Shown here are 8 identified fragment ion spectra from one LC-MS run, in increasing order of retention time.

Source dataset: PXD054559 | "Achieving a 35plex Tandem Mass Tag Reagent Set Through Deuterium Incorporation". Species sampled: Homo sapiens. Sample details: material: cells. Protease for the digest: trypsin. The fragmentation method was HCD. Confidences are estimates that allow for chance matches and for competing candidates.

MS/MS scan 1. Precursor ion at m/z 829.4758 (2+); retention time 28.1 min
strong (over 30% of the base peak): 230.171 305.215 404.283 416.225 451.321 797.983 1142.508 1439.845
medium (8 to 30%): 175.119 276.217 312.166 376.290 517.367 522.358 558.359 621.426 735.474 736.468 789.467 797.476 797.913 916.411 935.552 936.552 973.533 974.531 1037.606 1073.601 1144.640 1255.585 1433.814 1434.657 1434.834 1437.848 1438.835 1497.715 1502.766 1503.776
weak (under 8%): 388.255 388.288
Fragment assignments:
  305.22 whole tag
  451.32 y1
  522.36 y2
  558.36 b3-CH4SO
  621.43 y3
  735.47 y4
  797.48 p-CH4SO(2+)
  935.55 y6
  973.53 b7-CH4SO
  974.53 b7-CH4SO iso1
Putative peptide: (+304.21)-M(+15.99)GITAENVAK(+304.21) (very likely)
Intensity explained: 21%
Species: Homo sapiens

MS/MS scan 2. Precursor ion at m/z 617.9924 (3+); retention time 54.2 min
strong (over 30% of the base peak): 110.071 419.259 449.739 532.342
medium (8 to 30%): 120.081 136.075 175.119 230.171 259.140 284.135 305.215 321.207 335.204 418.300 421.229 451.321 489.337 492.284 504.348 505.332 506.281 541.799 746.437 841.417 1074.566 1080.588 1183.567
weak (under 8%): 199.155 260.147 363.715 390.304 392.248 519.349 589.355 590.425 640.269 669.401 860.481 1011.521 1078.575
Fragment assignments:
  110.07 H immonium
  136.08 Y immonium
  175.12 y1
  259.14 y2-NH3
  305.22 whole tag
  335.20 b3(2+)
  363.72 b4(2+)
  419.26 b1
  421.23 b5(2+)
  449.74 b6(2+)
  504.35 a2
  506.28 b7(2+)
  532.34 b2
  541.80 b8(2+)
  640.27 y4-NH3
  669.40 b3
  841.42 y6
  1011.52 y8
  1183.57 y10
Putative peptide: (+304.21)-NLHGDGIALW(+31.99)YTR (very likely)
Intensity explained: 63%
Species: Homo sapiens

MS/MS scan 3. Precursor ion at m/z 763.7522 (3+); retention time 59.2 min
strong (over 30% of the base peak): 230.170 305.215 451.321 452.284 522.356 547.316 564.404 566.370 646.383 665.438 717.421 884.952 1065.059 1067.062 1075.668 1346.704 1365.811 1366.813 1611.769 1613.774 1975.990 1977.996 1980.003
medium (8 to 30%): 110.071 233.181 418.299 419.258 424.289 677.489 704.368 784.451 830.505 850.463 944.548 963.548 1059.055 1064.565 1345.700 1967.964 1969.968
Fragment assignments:
  305.22 whole tag
  419.26 b1
  451.32 y1
  522.36 y2
  547.32 b2
  646.38 b3
  717.42 b4
  830.51 b5
  944.55 b6
  1345.70 y9
Putative peptide: (+304.21)-NQVALNPQNTVFDAK(+304.21), carrying a sodium ion in place of a proton (+21.982 Da) at an undetermined site (very likely)
Species: Homo sapiens

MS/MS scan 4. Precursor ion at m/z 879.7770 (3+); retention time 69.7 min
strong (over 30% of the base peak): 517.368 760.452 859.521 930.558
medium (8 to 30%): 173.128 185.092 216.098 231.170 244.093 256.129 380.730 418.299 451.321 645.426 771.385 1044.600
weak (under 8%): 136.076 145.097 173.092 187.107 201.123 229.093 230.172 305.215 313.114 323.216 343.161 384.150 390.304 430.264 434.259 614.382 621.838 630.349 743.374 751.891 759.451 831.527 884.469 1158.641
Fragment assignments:
  145.10 int. TA-CO
  173.09 int. TA
  173.13 int. TV-CO
  201.12 int. TV
  216.10 int. NT
  229.09 int. NN
  231.17 y2
  244.09 int. QD
  305.22 whole tag
  343.16 int. VQD
  390.30 a1
  418.30 b1
  517.37 b2
  645.43 b3
  760.45 b4
  831.53 a5
  859.52 b5
  930.56 b6
  1044.60 b7
  1158.64 b8
Putative peptide: (+304.21)-LVQDVANNTNEEAGDGTTTATVL (very likely)
Intensity explained: 74%
Species: Homo sapiens

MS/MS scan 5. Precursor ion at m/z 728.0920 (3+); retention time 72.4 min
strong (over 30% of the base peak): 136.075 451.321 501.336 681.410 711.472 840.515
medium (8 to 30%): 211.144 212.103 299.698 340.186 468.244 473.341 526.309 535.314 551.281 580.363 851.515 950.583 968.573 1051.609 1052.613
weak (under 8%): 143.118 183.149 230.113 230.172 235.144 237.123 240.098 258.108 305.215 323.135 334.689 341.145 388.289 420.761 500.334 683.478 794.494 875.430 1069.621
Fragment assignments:
  136.08 Y immonium
  183.15 int. PL-CO
  211.14 int. PL
  212.10 int. QT-H2O
  230.11 int. QT
  240.10 int. EQ-H2O
  258.11 int. EQ
  305.22 whole tag
  340.19 int. PLE
  451.32 y1
  468.24 int. PLEQ
  473.34 a2
  501.34 b2
  580.36 y2
  681.41 y3
  683.48 a4
  711.47 b4
  794.49 y4
  840.52 b5
  851.52 y5
  950.58 y6
  968.57 b6
  1051.61 b7-H2O
  1052.61 b7-H2O iso1
  1069.62 b7
Putative peptide: (+304.21)-PVPLEQTYVGITEK(+304.21) (near certain)
Intensity explained: 83%
Species: Homo sapiens

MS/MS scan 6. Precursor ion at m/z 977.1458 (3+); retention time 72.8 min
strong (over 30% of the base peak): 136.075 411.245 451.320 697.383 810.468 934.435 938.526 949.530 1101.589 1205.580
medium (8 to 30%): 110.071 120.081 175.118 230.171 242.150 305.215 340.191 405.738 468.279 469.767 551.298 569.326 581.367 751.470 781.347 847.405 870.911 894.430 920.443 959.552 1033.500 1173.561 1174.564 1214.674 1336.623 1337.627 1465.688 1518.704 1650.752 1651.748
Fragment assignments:
  110.07 H immonium
  136.08 Y immonium
  175.12 y1
  242.15 int. QL
  305.22 whole tag
  411.25 y3
  468.28 b1
  569.33 b2
  697.38 b3
  810.47 b4
  847.41 y7
  934.44 y8
  938.53 b5
  1033.50 y9
  1101.59 b6
  1173.56 y11-CH4SO
  1174.56 y11-CH4SO iso1
  1214.67 b7
  1336.62 y12-CH4SO
  1337.63 y12-CH4SO iso1
  1650.75 y16-CH4SO
  1651.75 y16-CH4SO iso1
Putative peptide: (+304.21)-YTQLQYIGEGAYGM(+15.99)VSSAYDHVR with an M+1 precursor (near certain)
Intensity explained: 66%
Species: Homo sapiens

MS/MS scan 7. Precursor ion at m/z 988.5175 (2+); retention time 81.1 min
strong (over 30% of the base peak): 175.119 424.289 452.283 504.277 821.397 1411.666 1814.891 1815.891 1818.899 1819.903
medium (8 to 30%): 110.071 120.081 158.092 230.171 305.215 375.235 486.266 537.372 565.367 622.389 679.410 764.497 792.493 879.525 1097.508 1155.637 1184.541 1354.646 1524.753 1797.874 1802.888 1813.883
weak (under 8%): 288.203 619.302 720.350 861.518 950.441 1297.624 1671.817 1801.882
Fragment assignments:
  120.08 F immonium
  158.09 y1-NH3
  175.12 y1
  288.20 y2
  305.22 whole tag
  375.24 y3
  424.29 a1
  452.28 b1
  486.27 y4-H2O
  504.28 y4
  537.37 a2
  565.37 b2
  619.30 y5
  622.39 b3
  679.41 b4
  720.35 y6
  764.50 a5
  792.49 b5
  821.40 y7
  861.52 b6-H2O
  879.53 b6
  950.44 y8
  1097.51 y9
  1155.64 b8
  1184.54 y10
  1297.62 y11
  1354.65 y12
  1411.67 y13
  1524.75 y14
Putative peptide: (+304.21)-FIGGLSFETTDESLR (near certain)
Intensity explained: 71%

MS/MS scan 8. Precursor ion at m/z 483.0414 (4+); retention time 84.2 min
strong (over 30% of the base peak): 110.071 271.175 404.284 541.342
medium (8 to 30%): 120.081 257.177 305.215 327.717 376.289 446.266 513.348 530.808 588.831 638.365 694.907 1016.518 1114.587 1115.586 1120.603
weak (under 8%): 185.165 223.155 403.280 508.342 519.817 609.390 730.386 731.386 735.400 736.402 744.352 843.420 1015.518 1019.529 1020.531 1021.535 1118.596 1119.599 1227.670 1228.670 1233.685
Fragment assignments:
  110.07 H immonium
  120.08 F immonium
  271.18 b2(2+)
  305.22 whole tag
  327.72 b3(2+)
  376.29 a1
  404.28 b1
  508.34 y2
  513.35 a2
  530.81 b7(2+)
  541.34 b2
  588.83 y8(2+)
  609.39 y3
  638.37 y9(2+)
  694.91 y10(2+)
Putative peptide: (+304.21)-VHLVGIDIFTGK(+304.21) with a sodium ion in place of a proton (+21.982 Da); the site is not settled (very likely)